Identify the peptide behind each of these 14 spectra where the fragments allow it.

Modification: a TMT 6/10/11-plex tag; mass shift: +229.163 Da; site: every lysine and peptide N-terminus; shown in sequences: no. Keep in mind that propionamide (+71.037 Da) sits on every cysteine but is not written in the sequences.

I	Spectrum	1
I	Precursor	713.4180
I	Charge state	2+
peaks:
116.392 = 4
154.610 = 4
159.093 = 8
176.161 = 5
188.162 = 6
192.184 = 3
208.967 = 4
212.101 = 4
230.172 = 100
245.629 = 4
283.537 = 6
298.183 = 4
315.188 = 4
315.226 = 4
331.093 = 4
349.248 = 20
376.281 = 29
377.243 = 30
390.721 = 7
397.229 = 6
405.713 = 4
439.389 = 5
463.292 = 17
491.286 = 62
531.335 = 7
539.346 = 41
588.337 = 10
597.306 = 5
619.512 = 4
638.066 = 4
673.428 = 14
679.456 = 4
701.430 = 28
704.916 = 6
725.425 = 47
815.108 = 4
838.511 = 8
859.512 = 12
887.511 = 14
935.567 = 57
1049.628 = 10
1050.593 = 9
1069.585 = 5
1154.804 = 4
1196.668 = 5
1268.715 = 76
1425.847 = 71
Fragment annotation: 159.093 W immonium, 230.172 tag ion, 349.248 a1, 376.281 y1, 377.243 b1, 397.229 internal-PLW, 463.292 a2, 491.286 b2, 539.346 y2, 588.337 b3, 673.428 a4, 701.430 b4, 704.916 precursor-NH3 2+, 725.425 y3, 838.511 y4, 859.512 a5, 887.511 b5, 935.567 y5, 1425.847 precursor
Suggested sequence: FNPLWYK (near certain)
PTMs: only the fixed ones
Chemical formula: C66[13C]8H106N12[15N]2O14
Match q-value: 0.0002
Taxon: Mus musculus

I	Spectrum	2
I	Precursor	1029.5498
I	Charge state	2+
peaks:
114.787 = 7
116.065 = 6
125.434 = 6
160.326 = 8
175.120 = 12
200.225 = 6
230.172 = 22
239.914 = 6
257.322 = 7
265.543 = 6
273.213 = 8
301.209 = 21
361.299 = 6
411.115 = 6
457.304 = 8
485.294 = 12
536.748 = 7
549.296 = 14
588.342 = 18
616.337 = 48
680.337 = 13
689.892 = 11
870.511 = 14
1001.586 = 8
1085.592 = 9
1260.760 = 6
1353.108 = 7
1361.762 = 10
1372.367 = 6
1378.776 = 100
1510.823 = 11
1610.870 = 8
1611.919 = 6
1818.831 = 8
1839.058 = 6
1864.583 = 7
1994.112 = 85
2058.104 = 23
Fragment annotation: 175.120 y1, 230.172 tag ion, 273.213 a1, 301.209 b1, 485.294 b3-CH4SO, 549.296 b3, 616.337 b4-CH4SO, 680.337 b4, 689.892 y13 2+, 870.511 y8, 1085.592 y10, 1361.762 y13-NH3, 1378.776 y13, 1610.870 y15, 2058.104 precursor
Suggested sequence: AM[Oxidation]TMPPVSQPEGSIVLR (very likely)
PTMs: oxidation on M2
Chemical formula: C86[13C]4H153N22[15N]O27S2
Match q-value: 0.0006
Taxon: Mus musculus

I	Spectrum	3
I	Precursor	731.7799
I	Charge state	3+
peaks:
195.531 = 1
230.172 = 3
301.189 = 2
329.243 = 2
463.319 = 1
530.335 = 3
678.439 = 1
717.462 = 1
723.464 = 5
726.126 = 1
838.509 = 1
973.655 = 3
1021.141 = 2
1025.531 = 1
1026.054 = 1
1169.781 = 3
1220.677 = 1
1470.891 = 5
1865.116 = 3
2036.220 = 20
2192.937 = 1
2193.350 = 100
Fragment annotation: 230.172 tag ion, 329.243 b1, 678.439 b8 2+, 723.464 y4, 973.655 b5, 1169.781 b7, 1470.891 b9, 1865.116 y12, 2193.350 precursor
Suggested sequence: VTVSKPVWDFLSK (very likely)
PTMs: only the fixed ones
Chemical formula: C96[13C]12H172N19[15N]3O25
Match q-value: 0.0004
Taxon: Mus musculus

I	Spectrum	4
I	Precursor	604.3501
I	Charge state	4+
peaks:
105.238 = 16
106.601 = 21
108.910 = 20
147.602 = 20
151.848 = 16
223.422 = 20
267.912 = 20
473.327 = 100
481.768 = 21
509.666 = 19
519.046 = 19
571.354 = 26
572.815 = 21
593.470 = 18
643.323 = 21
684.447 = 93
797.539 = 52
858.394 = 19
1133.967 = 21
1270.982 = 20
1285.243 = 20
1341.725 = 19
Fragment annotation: 473.327 y2, 684.447 b4, 797.539 b5
Suggested sequence: IIDLIPDGYPQISCLPK (toss-up)

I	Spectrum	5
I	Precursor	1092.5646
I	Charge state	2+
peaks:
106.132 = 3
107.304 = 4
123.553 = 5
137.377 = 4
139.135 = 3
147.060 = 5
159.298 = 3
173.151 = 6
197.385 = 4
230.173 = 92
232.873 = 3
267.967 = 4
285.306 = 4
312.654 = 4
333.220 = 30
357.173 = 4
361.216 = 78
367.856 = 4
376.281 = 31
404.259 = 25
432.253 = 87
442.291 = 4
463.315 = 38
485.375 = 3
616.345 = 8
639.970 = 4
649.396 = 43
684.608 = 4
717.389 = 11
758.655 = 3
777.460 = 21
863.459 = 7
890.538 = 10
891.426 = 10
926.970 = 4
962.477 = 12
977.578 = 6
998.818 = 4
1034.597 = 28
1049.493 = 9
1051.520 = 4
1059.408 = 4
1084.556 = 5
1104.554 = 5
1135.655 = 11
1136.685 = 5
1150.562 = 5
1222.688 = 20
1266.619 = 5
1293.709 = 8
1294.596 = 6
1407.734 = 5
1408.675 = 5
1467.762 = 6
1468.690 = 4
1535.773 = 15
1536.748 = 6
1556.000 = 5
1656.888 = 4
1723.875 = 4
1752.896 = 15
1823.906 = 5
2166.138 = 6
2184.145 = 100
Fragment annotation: 230.173 tag ion, 333.220 a1, 361.216 b1, 376.281 y1, 404.259 a2, 432.253 b2, 463.315 y2, 616.345 b4, 649.396 y3, 717.389 b5, 777.460 y4, 890.538 y5, 891.426 b6, 962.477 b7, 977.578 y6, 1034.597 y7, 1049.493 b8, 1135.655 y8, 1150.562 b9, 1222.688 y9, 1266.619 a11, 1293.709 y10, 1294.596 b11, 1467.762 y11, 1535.773 b13, 1752.896 y14, 1823.906 y15, 2184.145 precursor
Suggested sequence: MAPSTCASTGSLQWSK (near certain)
PTMs: only the fixed ones
Chemical formula: C88[13C]8H156N22[15N]2O29S2
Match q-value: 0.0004
Taxon: Mus musculus

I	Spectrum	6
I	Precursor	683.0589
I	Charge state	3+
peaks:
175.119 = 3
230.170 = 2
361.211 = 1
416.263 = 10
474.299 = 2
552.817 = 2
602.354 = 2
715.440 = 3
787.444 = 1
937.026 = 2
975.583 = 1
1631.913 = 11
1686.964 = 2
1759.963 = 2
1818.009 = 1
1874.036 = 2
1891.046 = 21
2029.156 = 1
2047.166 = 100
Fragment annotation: 175.119 y1, 230.170 tag ion, 361.211 b1, 416.263 y4, 474.299 b2, 552.817 y8 2+, 602.354 b3, 715.440 b4, 787.444 y12 2+, 937.026 b13 2+, 975.583 y7, 1631.913 b10, 1686.964 y13, 1759.963 b12, 2047.166 precursor
Suggested sequence: MLQLVEESKDAGIR (near certain)
PTMs: only the fixed ones
Chemical formula: C83[13C]8H157N21[15N]2O27S
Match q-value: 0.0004
Taxon: Mus musculus

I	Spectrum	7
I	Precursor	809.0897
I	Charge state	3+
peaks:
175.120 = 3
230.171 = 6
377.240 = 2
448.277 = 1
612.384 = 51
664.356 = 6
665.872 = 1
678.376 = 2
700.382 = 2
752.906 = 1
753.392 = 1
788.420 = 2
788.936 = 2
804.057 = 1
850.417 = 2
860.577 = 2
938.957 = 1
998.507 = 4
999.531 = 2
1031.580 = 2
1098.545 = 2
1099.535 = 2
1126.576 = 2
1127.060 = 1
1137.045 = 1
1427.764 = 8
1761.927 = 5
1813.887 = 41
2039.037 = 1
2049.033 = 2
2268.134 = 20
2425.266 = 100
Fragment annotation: 175.120 y1, 230.171 tag ion, 377.240 b1, 448.277 b2, 612.384 y5, 664.356 b4, 850.417 b6, 998.507 y8, 1427.764 b9, 1761.927 y13, 1813.887 b12, 2049.033 y16, 2425.266 precursor
Suggested sequence: FATDGEGYKPCDPQVIR (near certain)
PTMs: only the fixed ones
Chemical formula: C102[13C]8H171N25[15N]2O32S
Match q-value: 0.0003
Taxon: Mus musculus

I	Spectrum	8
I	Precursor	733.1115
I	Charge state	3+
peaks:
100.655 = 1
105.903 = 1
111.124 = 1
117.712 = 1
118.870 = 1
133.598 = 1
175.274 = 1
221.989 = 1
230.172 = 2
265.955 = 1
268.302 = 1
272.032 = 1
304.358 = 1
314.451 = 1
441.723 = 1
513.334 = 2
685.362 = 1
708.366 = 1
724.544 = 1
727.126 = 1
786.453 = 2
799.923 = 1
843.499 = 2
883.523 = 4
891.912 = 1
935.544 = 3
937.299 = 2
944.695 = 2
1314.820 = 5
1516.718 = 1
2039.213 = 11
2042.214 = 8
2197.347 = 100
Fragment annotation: 230.172 tag ion, 513.334 y2, 786.453 b10 2+, 883.523 y5, 1314.820 b8
Suggested sequence: VIETGKIDQEIHK (very likely)
PTMs: only the fixed ones
Chemical formula: C90[13C]12H172N21[15N]3O28
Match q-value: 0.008
Taxon: Mus musculus

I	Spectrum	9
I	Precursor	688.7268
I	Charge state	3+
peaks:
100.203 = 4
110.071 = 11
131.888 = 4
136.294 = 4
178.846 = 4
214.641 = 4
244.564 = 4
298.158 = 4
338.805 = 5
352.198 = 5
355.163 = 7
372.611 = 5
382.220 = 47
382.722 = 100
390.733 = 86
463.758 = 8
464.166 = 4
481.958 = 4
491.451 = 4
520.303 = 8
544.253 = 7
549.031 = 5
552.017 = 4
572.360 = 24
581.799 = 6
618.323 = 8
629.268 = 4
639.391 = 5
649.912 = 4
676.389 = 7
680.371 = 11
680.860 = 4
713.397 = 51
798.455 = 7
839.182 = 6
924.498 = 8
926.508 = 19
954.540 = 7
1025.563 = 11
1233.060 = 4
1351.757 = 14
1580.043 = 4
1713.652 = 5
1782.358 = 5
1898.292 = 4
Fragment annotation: 355.163 internal-PEQ, 572.360 b4, 713.397 y7, 798.455 b6, 926.508 b7, 954.540 y9, 1025.563 y10, 1351.757 b11
Suggested sequence: ALASPEQLAQLPSSGLPR (very likely)
PTMs: only the fixed ones
Chemical formula: C88[13C]4H155N24[15N]O28
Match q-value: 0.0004
Taxon: Mus musculus

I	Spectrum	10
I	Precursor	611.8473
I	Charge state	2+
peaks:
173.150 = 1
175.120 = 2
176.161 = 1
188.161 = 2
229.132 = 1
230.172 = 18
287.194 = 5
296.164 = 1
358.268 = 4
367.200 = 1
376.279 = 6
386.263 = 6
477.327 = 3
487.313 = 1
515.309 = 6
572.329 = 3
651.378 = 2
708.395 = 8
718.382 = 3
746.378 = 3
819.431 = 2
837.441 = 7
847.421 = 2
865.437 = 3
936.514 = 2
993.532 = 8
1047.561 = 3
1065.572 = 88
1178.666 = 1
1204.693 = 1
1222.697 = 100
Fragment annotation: 230.172 tag ion, 287.194 b1, 358.268 a2, 376.279 y1, 386.263 b2, 477.327 y2, 487.313 a3, 515.309 b3, 572.329 b4, 651.378 y3, 708.395 y4, 718.382 a5, 746.378 b5, 819.431 y5-H2O, 837.441 y5, 847.421 b6, 936.514 y6, 1222.697 precursor
Suggested sequence: GVEGCTK (near certain)
PTMs: only the fixed ones
Chemical formula: C46[13C]8H93N11[15N]2O16S
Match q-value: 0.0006
Taxon: Mus musculus

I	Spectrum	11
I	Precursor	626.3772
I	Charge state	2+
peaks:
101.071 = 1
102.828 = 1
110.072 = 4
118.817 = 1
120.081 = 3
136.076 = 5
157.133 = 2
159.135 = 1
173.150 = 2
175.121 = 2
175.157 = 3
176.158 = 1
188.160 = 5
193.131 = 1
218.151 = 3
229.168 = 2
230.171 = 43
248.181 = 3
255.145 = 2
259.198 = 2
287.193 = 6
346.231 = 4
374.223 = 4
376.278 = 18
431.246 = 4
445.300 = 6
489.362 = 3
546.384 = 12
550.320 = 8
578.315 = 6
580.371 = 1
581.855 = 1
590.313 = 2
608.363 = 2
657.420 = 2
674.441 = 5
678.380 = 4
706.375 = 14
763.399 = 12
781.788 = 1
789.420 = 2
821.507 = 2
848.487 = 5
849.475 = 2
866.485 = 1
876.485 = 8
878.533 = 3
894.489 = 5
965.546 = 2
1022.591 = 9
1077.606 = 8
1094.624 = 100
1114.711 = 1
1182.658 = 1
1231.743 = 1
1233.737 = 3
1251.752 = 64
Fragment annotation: 101.071 Q immonium, 120.081 F immonium, 230.171 tag ion, 259.198 a1, 287.193 b1, 346.231 a2, 374.223 b2, 376.278 y1, 431.246 b3, 489.362 y2, 546.384 y3, 550.320 a4, 578.315 b4, 657.420 y4-NH3, 674.441 y4, 678.380 a5, 706.375 b5, 763.399 b6, 821.507 y5, 848.487 a7, 876.485 b7, 878.533 y6, 1251.752 precursor
Suggested sequence: GSGFQGLK (near certain)
PTMs: only the fixed ones
Chemical formula: C51[13C]8H96N12[15N]2O15
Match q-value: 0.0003
Taxon: Mus musculus

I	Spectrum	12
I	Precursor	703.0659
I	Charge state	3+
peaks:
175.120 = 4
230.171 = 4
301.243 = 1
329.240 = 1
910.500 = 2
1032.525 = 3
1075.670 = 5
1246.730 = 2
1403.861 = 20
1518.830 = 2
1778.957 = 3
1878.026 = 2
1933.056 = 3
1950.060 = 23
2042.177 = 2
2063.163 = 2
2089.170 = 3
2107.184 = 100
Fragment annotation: 175.120 y1, 230.171 tag ion, 301.243 a1, 329.240 b1, 910.500 b12 2+, 1032.525 b7, 1075.670 y7, 1518.830 b9, 1778.957 y13, 2107.184 precursor
Suggested sequence: VNMTELDKEISTLR (very likely)
PTMs: only the fixed ones
Chemical formula: C85[13C]8H161N21[15N]2O29S
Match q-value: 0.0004
Taxon: Mus musculus

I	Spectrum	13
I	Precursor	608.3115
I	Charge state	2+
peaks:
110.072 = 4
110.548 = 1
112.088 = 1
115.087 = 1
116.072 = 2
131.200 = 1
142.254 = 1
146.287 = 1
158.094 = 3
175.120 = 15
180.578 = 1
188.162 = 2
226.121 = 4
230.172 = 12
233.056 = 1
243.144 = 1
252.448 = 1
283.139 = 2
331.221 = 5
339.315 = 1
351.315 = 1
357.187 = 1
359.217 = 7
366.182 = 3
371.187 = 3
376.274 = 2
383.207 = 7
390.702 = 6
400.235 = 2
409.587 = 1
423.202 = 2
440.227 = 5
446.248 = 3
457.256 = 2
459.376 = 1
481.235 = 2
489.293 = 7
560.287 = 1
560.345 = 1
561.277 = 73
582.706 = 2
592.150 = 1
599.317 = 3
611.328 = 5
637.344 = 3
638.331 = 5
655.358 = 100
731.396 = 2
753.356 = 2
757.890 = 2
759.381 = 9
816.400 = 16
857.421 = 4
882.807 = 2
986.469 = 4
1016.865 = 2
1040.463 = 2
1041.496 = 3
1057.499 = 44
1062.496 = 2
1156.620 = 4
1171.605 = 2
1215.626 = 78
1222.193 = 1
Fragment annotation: 112.088 R-NH3 immonium, 158.094 y1-NH3, 175.120 y1, 226.121 internal-PQ, 230.172 tag ion, 331.221 a1, 359.217 b1, 383.207 y3-NH3, 400.235 y3, 440.227 y4-NH3, 446.248 b2, 457.256 y4, 561.277 b3, 599.317 precursor-H2O 2+, 637.344 y6-H2O, 638.331 y6-NH3, 655.358 y6, 753.356 y7-NH3, 759.381 b5, 816.400 b6, 857.421 y8, 1215.626 precursor
Suggested sequence: ESDPTGPQR (near certain)
PTMs: only the fixed ones
Chemical formula: C47[13C]4H83N14[15N]O19
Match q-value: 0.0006
Taxon: Mus musculus

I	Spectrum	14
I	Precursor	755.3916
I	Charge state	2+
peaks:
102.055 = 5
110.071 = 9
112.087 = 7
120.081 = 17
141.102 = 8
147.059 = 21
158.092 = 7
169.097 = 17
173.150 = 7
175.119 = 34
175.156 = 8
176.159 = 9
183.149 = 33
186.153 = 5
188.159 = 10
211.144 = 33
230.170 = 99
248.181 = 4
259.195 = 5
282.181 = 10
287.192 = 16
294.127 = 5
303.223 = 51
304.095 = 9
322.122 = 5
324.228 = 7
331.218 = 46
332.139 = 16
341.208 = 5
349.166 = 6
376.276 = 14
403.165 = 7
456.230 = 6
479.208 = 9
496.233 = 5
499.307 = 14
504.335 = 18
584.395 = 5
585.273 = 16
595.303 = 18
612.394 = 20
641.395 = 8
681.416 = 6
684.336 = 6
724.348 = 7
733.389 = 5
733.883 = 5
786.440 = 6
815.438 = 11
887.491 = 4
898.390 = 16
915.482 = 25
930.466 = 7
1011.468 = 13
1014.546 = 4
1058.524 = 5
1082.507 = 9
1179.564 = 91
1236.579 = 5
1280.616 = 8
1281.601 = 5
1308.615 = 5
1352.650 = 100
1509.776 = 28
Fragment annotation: 102.055 E immonium, 112.087 R-NH3 immonium, 120.081 F immonium, 141.102 internal-PA-CO, 158.092 y1-NH3, 169.097 internal-PA, 175.119 y1, 230.170 tag ion, 282.181 internal-PAL, 294.127 internal-FC-CO, 303.223 a1, 304.095 internal-CE, 322.122 internal-FC, 331.218 b1, 332.139 y2-NH3, 349.166 y2, 403.165 internal-CEV, 456.230 internal-PALC, 479.208 y3-NH3, 496.233 y3, 499.307 b3, 584.395 a4, 585.273 internal-PALCE, 595.303 y4, 612.394 b4, 684.336 internal-PALCEV, 724.348 y5, 786.440 b5, 887.491 a6, 898.390 y6, 915.482 b6, 1011.468 y7, 1014.546 b7, 1082.507 y8, 1179.564 y9, 1509.776 precursor
Suggested sequence: TPALCEVFCR (near certain)
PTMs: only the fixed ones
Chemical formula: C63[13C]4H109N16[15N]O18S2
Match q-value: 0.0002
Taxon: Mus musculus

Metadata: The biological material was derived from Mus musculus. Digested with trypsin. The mass spectrometer was LTQ Orbitrap Velos. The peak lists were processed by MaxQuant, which moves fragments of known charge to their 1+ m/z.